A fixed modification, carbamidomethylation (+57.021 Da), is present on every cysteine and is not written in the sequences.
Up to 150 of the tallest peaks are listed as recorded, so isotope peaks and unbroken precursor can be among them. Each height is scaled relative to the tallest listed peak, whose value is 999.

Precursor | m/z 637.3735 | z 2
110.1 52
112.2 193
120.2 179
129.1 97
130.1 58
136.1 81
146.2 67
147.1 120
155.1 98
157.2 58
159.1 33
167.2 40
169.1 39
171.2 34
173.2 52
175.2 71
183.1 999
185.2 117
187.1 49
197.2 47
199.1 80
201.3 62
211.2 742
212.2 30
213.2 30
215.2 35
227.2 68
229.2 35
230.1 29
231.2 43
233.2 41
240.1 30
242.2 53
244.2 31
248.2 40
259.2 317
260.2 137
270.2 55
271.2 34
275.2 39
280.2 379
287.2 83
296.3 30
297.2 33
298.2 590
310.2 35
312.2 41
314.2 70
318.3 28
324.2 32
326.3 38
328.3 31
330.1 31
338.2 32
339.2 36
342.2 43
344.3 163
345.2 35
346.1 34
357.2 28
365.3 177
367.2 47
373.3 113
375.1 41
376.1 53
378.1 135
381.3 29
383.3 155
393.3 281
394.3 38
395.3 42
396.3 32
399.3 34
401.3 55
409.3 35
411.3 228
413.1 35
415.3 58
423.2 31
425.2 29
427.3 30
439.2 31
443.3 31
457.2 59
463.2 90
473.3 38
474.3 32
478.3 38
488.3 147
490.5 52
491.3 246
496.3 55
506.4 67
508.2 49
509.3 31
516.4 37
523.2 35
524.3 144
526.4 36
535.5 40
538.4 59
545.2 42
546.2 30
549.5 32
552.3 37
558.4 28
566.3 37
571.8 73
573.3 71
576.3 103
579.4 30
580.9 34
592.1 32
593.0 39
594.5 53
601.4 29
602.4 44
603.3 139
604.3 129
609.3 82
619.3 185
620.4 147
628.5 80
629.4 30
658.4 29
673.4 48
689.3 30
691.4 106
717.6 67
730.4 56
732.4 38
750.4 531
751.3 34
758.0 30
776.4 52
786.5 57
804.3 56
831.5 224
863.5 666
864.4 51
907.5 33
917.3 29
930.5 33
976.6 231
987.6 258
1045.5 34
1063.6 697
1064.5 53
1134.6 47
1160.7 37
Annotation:
y1 +K: 147.1
y2 +L: 260.2
y3 +I: 373.3
y4 +D: 488.3
y5 +D: 603.3
y6 +F: 750.4
y7 +I: 863.5
y8 +I: 976.6
y9 +S: 1063.6
y10 +A: 1134.6
b2 +(+26.02)-LA: 211.2
b3 +S: 298.2
b4 +I: 411.3
b5 +I: 524.3
b7 +FD: 786.5
y1-H2O: 129.1
y2-H2O: 242.2
y6-H2O: 732.4
b3-H2O: 280.2
b4-H2O: 393.3
b5-H2O: 506.4
a1: 112.2
a2: 183.1
a3: 270.2
a4: 383.3
parent-H2O++: 628.5
F immonium: 120.2
b4-H2O isotope: 394.3
y6 isotope: 751.3
y7 isotope: 864.4
y9 isotope: 1064.5
Leading candidate: (+26.02)-LASIIFDDILK (80%); or something else (20%)
Measured neutral mass: 1272.732 Da

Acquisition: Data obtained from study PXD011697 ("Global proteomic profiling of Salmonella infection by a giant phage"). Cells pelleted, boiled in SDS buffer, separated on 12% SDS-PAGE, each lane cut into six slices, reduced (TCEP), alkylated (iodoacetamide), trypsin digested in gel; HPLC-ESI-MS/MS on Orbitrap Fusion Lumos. Recorded for this sample: organism: Salmonella enterica serovar Typhimurium; material: cells; medium: M9CA medium with glucose. The peptides come from proteins digested with trypsin. Instrument used: Orbitrap Fusion Lumos. Expect fragment mass errors of up to 0.5 m/z.